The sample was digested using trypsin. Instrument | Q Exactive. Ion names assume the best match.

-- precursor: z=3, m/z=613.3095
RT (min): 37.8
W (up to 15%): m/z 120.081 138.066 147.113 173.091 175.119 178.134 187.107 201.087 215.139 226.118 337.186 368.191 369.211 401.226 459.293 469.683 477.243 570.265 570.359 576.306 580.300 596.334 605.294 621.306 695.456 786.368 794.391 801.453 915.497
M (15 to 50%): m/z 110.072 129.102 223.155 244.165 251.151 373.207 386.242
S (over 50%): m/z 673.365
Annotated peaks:
110.072	immonium H
175.119	y1+
215.139	int. IT
223.155	a2+
251.151	b2+
337.186	y6++
401.226	y7++
477.243	y4+
576.306	y5+
580.300	b5+
621.306	y11-NH3++
673.365	y6+
794.391	y14++
801.453	y7+
915.497	y8+
Candidate peptides: {"HITLDNNDNKPVTNSR": 0.99}
Modifications: none
Formula: C75H124N26O28
Monoisotopic mass: 1836.9078 Da
Error: -0.6 ppm
Intensity explained: 58%
Measured neutral mass: 1836.907 Da